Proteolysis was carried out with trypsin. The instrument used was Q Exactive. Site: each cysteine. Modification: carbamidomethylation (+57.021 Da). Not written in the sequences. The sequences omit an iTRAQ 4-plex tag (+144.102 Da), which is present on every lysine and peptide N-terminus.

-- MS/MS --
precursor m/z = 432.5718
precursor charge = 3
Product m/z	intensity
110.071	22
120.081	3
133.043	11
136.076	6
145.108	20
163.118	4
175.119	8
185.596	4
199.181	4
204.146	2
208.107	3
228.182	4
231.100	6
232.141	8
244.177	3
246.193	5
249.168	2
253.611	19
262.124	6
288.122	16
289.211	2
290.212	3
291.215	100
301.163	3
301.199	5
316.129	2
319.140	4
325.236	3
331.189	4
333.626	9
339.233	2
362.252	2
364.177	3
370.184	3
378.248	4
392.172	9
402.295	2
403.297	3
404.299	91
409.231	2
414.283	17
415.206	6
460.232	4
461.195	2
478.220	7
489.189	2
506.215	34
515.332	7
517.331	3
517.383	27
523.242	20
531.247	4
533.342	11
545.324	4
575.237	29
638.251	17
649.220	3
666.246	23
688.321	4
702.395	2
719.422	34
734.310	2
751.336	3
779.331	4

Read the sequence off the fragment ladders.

The precursor sits at m/z 432.5718 with charge 3+, so the neutral mass is 1294.694 Da.

y series (read from the C-terminus; start 19.018, water plus a proton):
y1 291.215: +272.197 = K(+144.10)
y2 404.299: +113.084 = L/I
y3 517.383: +113.084 = L/I
The gap from the last y ion to the whole peptide (MH+) is 778.32, which corresponds to an unresolved gap

b series read N-terminus first; origin at a proton (1.007):
b1 232.141: +231.134 = S with the terminal +144.10
b2 392.172: +160.031 = C(+57.02)
b3 506.215: +114.043 = N
b4 666.246: +160.031 = C(+57.02)
b5 779.331: +113.085 = L/I
From the last b ion to the whole peptide (MH+, less water): 498.36 = an unresolved gap

The assignment is SCNCLLLK, and calculation gives its mass as 1294.698 Da. Caveat: nothing in these steps tells L from I.

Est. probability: 99%
Annotated peaks: 291.215 (y1) | 404.299 (y2) | 506.215 (b3) | 517.383 (y3) | 666.246 (b4) | 145.108 (cleaved tag) | 638.251 (a4) | 133.043 (Imm-C(cam)) | 392.172 (b2) | 232.141 (b1) | 478.220 (a3) | 779.331 (b5) | 364.177 (a2) | 751.336 (a5) | 649.220 (b4-NH3) | 489.189 (b3-NH3) | 204.146 (a1)